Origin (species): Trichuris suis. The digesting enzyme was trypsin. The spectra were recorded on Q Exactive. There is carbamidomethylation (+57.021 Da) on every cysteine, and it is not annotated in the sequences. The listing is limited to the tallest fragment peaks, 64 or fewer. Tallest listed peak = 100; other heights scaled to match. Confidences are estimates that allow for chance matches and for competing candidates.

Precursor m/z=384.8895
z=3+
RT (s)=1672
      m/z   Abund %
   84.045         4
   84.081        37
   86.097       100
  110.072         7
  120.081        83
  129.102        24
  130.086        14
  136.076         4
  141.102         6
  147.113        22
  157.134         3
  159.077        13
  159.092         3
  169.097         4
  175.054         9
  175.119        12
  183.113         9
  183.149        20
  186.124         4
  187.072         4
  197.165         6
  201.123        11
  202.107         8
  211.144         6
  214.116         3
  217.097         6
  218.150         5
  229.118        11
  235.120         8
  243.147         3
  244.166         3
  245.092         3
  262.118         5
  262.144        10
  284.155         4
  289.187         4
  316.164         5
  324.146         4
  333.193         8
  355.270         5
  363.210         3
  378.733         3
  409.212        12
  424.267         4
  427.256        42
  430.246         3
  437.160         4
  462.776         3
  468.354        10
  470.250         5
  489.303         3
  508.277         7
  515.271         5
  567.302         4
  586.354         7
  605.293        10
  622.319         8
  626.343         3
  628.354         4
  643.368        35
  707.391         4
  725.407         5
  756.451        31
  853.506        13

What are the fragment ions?
86.097 = immonium L/I, 427.256 = y7(2+), 84.081 = immonium K-NH3, 643.368 = y5, 756.451 = y6, 129.102 = y1-H2O, 147.113 = y1, 183.149 = int(PL-CO), 130.086 = y1-NH3, 853.506 = y7, 159.077 = int(DA-CO), 229.118 = b2, 201.123 = a2, 333.193 = y2, 141.102 = int(AP-CO), 211.144 = int(PL), 316.164 = y2-NH3, 169.097 = int(AP), 424.267 = int(PLGR), 187.072 = int(DA), 462.776 = y8(2+), 430.246 = y3, 626.343 = y5-NH3, 159.092 = immonium W, 378.733 = y6(2+)

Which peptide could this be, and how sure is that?
LDAPLGRPWK - confident, 99%

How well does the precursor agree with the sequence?
Error in ppm: +1.3 (calculated m/z 384.8890).